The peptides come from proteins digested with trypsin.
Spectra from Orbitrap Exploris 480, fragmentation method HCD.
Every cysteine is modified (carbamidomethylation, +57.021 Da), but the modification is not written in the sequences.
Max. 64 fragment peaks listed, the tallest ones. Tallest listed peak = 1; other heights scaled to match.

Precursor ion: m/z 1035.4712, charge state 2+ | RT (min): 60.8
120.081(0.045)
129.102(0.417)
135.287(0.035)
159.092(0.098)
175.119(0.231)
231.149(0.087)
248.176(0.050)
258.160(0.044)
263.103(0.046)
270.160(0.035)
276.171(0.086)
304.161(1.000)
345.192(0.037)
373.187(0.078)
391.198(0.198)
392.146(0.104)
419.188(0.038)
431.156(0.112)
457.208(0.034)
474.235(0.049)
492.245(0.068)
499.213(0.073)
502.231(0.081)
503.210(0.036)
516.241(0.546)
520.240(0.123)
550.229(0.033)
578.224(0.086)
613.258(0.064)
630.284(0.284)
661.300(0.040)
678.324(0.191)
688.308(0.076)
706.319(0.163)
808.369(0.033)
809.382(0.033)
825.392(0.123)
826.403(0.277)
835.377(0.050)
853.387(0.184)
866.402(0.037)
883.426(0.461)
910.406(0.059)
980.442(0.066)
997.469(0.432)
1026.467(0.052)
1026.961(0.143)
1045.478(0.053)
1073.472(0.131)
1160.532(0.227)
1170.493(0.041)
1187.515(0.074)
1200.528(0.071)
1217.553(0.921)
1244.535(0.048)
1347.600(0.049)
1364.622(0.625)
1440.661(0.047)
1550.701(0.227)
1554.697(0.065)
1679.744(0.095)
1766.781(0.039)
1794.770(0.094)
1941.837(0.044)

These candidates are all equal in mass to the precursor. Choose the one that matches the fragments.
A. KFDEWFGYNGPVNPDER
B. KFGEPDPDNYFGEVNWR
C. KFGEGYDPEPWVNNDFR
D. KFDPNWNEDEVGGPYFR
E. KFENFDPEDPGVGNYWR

Answer: A (KFDEWFGYNGPVNPDER). Matched ions (b and y): 27 for A, 4 for B, 4 for C, 8 for D and 5 for E.

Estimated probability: 99%
Fragment annotation: 175.12 y1, 304.16 y2, 419.19 y3, 516.24 y4, 630.28 y5, 826.40 y7, 883.43 y8, 997.47 y9, 1160.53 y10, 1217.55 y11, 1364.62 y12, 1550.70 y13, 1679.74 y14, 1794.77 y15, 1941.84 y16, 276.17 b2, 391.20 b3, 520.24 b4, 706.32 b5, 853.39 b6, 910.41 b7, 1073.47 b8, 1187.52 b9, 1244.54 b10, 1440.66 b12, 1554.70 b13, 1766.78 b15, 499.21 y4-NH3, 613.26 y5-NH3, 809.38 y7-NH3, 866.40 y8-NH3, 980.44 y9-NH3, 1200.53 y11-NH3, 1347.60 y12-NH3, 258.16 b2-H2O, 373.19 b3-H2O, 502.23 b4-H2O, 503.21 b4-NH3, 688.31 b5-H2O, 835.38 b6-H2O, 1170.49 b9-NH3, 248.18 a2, 492.25 a4, 678.32 a5, 825.39 a6, 1045.48 a8, 1026.47 precursor-H2O^2, 1026.96 precursor-NH3^2, 263.10 internal FD, 392.15 internal FDE, 431.16 internal DEW, 578.22 internal FDEW, 120.08 imm F, 159.09 imm W